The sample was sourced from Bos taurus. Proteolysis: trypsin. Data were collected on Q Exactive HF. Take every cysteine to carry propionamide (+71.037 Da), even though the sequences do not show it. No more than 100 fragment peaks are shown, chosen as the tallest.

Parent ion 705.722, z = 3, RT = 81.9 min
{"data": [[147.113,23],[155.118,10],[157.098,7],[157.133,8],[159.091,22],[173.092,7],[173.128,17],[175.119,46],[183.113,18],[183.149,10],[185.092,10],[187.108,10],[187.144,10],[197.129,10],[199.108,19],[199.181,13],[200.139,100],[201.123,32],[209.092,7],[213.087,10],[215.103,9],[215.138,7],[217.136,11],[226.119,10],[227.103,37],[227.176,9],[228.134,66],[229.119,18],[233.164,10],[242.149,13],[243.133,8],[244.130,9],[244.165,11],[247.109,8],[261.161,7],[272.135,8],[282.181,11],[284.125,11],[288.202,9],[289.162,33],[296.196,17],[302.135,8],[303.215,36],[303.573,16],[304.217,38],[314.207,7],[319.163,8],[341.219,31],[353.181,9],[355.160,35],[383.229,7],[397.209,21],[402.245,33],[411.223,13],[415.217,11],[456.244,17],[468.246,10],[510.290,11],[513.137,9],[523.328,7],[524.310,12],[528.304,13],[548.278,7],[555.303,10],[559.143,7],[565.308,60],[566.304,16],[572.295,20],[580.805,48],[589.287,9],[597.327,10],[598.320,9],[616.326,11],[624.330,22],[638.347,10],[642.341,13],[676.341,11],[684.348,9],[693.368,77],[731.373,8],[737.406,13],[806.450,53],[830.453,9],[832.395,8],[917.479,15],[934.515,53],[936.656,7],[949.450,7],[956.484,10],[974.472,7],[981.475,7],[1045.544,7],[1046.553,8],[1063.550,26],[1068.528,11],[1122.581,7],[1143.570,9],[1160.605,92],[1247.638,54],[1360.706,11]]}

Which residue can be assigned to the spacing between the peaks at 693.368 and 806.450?
The gap comes to 113.082. The residue that fits is leucine or isoleucine (L/I), residue mass 113.084.

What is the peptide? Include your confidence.
NLIDVSLLSPEQLQYLNR
Confidence: 0.99

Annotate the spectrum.
a2 200.139
y9 1160.605
y5 693.368
b2 228.134
y4 565.308
y10 1247.638
y7 934.515
y6 806.450
y9++ 580.805
y1 175.119
int. PE 227.103
int. PEQ 355.160
y3 402.245
y2 289.162
int. SL 201.123
b3 341.219
y8 1063.550
y9-NH3++ 572.295
int. PE-CO 199.108
int. ID 229.119
int. SL-H2O 183.113
int. SL-CO 173.128
int. SLL-H2O 296.196
b4 456.244
y7-NH3 917.479
b6 642.341
int. LI-CO 199.181
int. QL 242.149
y12++ 737.406
int. DVS-H2O 284.125
y5-NH3 676.341
y11 1360.706
int. IDVS 415.217
int. SP 185.092
int. VS 187.108
int. PEQL 468.246
int. DV 215.103
y9-NH3 1143.570
int. LI 227.176
y14++ 830.453
y8-H2O iso1 1046.553
int. DVS 302.135
y2-NH3 272.135
int. SLL 314.207
y4-NH3 548.278
int. SP-CO 157.098
y8-H2O 1045.544
int. PE-H2O 209.092

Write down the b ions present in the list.
b2, b3, b4 and b6.

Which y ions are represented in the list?
y1, y2, y3, y4, y5, y6, y7, y8, y9, y10, y11, y12 and y14.

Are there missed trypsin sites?
There are none.

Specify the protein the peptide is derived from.
Xaa-Pro aminopeptidase 2 (XPNPEP2, E1B735), residues 598 to 615.